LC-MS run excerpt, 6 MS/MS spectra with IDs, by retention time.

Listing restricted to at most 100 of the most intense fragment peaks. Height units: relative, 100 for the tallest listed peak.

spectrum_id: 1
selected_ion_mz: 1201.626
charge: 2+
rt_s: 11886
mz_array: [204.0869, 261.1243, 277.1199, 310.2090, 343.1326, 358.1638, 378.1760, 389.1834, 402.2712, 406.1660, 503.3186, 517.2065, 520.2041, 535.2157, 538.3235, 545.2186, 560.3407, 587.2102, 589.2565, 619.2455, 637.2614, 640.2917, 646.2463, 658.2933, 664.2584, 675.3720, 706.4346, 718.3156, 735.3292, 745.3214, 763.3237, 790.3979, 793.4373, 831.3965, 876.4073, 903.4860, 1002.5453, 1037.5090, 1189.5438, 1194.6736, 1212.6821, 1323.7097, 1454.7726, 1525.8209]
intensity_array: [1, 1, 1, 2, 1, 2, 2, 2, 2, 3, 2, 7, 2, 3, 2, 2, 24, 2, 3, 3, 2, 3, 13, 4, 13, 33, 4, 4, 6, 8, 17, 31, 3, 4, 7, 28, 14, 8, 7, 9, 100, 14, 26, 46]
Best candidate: SGGGFEEVIANQPLVIDN(deam)GTGVVK picked at isotope +1
ID confidence: fairly high, 90%
PTMs: deamidation on N18 | Calculated mass: 2400.2173 Da
Fragment assignments: {"int FE": 277.1199, "a5": 378.1760, "y4": 402.2712, "b5": 406.1660, "y5": 503.3186, "b6-H2O": 517.2065, "b6": 535.2157, "int PLVID": 538.3235, "y6": 560.3407, "b7-H2O": 646.2463, "b7": 664.2584, "y7": 675.3720, "a8": 735.3292, "b8-H2O": 745.3214, "b8": 763.3237, "y8": 790.3979, "b9": 876.4073, "y9": 903.4860, "y10": 1002.5453, "b12": 1189.5438, "y12-H2O": 1194.6736, "y12": 1212.6821, "y13-NH3": 1323.7097, "y14": 1454.7726, "y15": 1525.8209}

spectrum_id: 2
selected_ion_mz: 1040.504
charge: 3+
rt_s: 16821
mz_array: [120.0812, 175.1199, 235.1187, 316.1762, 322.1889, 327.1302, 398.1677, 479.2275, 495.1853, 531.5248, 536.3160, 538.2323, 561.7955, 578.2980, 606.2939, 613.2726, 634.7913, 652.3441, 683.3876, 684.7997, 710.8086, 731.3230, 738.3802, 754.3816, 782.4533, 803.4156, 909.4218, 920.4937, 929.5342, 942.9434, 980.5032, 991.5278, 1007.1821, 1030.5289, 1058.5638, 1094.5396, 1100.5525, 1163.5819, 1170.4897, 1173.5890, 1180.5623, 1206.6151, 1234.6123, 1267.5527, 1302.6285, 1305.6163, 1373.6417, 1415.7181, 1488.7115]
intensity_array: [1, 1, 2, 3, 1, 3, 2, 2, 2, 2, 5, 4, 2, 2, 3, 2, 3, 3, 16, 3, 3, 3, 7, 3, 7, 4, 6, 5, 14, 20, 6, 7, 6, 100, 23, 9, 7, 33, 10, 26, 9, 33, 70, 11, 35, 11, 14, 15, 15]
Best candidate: GGEPLGARPGAAEAPGGDANAEDEFVFTLFR picked at isotope +1
ID confidence: fairly high, 85%
PTMs: none | Calculated mass: 3117.4792 Da
Fragment assignments: {"imm(F)": 120.0812, "y1": 175.1199, "y2": 322.1889, "int PGGD": 327.1302, "int PGGDA": 398.1677, "y4": 536.3160, "y9-H2O(2+)": 578.2980, "y5": 683.3876, "b8": 738.3802, "y6": 782.4533, "y7": 929.5342, "y17(2+)": 942.9434, "y8": 1058.5638, "b13": 1163.5819, "y9": 1173.5890, "a14": 1206.6151, "b14": 1234.6123, "y10": 1302.6285}

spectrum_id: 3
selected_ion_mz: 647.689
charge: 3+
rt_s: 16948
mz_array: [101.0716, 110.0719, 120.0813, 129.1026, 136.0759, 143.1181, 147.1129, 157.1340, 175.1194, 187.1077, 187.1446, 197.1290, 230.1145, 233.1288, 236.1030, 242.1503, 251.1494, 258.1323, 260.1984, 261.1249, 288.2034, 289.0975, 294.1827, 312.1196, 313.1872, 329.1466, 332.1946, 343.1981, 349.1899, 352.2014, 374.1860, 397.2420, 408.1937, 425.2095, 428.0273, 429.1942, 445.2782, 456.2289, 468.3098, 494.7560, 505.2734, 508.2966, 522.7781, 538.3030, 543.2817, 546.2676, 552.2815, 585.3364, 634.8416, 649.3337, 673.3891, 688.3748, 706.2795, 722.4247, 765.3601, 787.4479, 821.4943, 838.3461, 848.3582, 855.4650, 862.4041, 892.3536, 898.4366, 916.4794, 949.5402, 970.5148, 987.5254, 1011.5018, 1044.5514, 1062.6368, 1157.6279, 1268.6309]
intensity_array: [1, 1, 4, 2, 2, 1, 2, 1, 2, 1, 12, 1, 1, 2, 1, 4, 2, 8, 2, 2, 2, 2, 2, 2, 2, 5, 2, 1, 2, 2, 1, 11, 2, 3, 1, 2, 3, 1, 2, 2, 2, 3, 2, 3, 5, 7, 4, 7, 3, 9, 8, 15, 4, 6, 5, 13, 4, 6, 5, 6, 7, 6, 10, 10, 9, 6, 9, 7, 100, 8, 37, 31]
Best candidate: TIQEAIQIGAEVYQHLK
ID confidence: high, 99%
PTMs: none | Calculated mass: 1940.0367 Da
Fragment assignments: {"imm(Q)": 101.0716, "imm(H)": 110.0719, "y1-H2O": 129.1026, "imm(Y)": 136.0759, "y1": 147.1129, "a2": 187.1446, "b2-H2O": 197.1290, "int IQ": 242.1503, "int HL": 251.1494, "y2": 260.1984, "int AIQ": 313.1872, "int QEA": 329.1466, "b3": 343.1981, "y4-NH3": 508.2966, "y9(2+)": 522.7781, "b5": 543.2817, "y11-NH3(2+)": 634.8416, "y5": 688.3748, "y6": 787.4479, "y7": 916.4794, "y8-NH3": 970.5148, "y8": 987.5254, "y9": 1044.5514, "y10": 1157.6279}

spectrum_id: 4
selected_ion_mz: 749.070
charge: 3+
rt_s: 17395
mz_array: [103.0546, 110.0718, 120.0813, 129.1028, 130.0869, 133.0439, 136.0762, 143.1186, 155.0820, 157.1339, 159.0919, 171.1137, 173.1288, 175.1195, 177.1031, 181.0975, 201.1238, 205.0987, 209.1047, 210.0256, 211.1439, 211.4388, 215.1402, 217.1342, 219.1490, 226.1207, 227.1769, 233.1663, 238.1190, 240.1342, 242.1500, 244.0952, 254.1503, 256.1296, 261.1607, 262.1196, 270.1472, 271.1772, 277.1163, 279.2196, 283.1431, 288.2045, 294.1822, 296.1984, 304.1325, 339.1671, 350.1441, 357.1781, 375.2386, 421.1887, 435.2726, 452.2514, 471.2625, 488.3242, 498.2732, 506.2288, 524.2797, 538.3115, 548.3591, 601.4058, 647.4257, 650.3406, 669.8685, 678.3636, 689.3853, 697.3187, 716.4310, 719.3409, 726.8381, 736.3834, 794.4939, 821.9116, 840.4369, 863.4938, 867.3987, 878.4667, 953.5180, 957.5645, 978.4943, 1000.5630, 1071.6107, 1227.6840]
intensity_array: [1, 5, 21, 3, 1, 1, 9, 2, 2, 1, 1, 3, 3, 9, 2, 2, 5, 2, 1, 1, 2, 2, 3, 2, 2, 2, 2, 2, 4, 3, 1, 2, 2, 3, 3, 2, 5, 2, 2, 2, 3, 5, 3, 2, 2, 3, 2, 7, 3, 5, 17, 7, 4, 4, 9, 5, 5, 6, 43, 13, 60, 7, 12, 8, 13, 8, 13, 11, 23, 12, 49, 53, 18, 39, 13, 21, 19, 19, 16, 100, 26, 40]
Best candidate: SSLSLLGDDQGGIHFDLLSLR picked at isotope +2
ID confidence: fairly high, 90%
PTMs: none | Calculated mass: 2242.1594 Da
Fragment assignments: {"imm(H)": 110.0718, "imm(F)": 120.0813, "int LG-CO": 143.1186, "int LG": 171.1137, "int SL-CO": 173.1288, "y1": 175.1195, "int SL": 201.1238, "int LL": 227.1769, "int DQ": 244.0952, "b3-H2O": 270.1472, "y2-NH3": 271.1772, "y2": 288.2045, "b4-H2O": 357.1781, "y3": 375.2386, "y4": 488.3242, "y5": 601.4058, "y12-NH3(2+)": 669.8685, "y12(2+)": 678.3636, "y6": 716.4310, "y15(2+)": 821.9116, "y7": 863.4938, "y16(2+)": 878.4667, "b19(2+)": 978.4943, "y8": 1000.5630, "y11": 1227.6840}

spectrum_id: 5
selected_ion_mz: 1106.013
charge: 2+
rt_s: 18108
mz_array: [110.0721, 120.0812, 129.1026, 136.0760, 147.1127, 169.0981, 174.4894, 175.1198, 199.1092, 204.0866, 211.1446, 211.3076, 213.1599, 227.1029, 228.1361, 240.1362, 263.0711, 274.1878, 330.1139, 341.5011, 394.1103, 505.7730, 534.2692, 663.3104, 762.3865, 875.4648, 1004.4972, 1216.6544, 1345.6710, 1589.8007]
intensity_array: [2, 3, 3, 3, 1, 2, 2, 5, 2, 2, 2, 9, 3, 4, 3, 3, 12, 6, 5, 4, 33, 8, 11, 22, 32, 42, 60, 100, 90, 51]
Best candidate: M(ox)DMVEDQELVELVEMEVR picked at isotope +1
ID confidence: fairly high, 90%
Runners-up: MDM(ox)VEDQELVELVEMEVR picked at isotope +1 - very low, 5%
The peaks do not settle the modification site.
PTMs: oxidation on M1 | Calculated mass: 2208.9953 Da
Fragment assignments (first sequence): {"y1": 175.1198, "int LV": 213.1599, "b2": 263.0711, "y2": 274.1878, "b3-CH4SO": 330.1139, "b3": 394.1103, "y4": 534.2692, "y5": 663.3104, "y6": 762.3865, "y7": 875.4648, "y8": 1004.4972, "y10": 1216.6544}

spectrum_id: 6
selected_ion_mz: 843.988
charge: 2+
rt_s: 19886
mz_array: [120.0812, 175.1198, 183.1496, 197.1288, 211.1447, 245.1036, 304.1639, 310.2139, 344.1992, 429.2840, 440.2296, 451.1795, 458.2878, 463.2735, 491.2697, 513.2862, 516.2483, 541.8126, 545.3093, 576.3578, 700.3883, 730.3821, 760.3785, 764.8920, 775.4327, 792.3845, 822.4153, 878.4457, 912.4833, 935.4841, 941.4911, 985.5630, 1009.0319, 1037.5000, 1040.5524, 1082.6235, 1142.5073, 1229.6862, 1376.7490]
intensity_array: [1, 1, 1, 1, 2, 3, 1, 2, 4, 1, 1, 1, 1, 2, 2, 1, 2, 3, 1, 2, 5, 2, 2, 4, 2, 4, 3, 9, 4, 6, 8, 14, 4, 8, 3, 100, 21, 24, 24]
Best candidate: IPVFFPPSLASEILR picked at isotope +1
ID confidence: fairly high, 90%
PTMs: none | Calculated mass: 1684.9552 Da
Fragment assignments: {"imm(F)": 120.0812, "y1": 175.1198, "a2": 183.1496, "int PV": 197.1288, "b2": 211.1447, "b3": 310.2139, "int PVF": 344.1992, "y10(2+)": 541.8126, "y9": 985.5630, "y10": 1082.6235, "y11": 1229.6862, "y12": 1376.7490}

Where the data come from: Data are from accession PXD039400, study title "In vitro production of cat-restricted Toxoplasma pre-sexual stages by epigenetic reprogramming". Organisms in this study: Homo sapiens and Toxoplasma gondii RH. The digest was prepared with trypsin. The mass spectrometer used for acquisition was Q Exactive HF.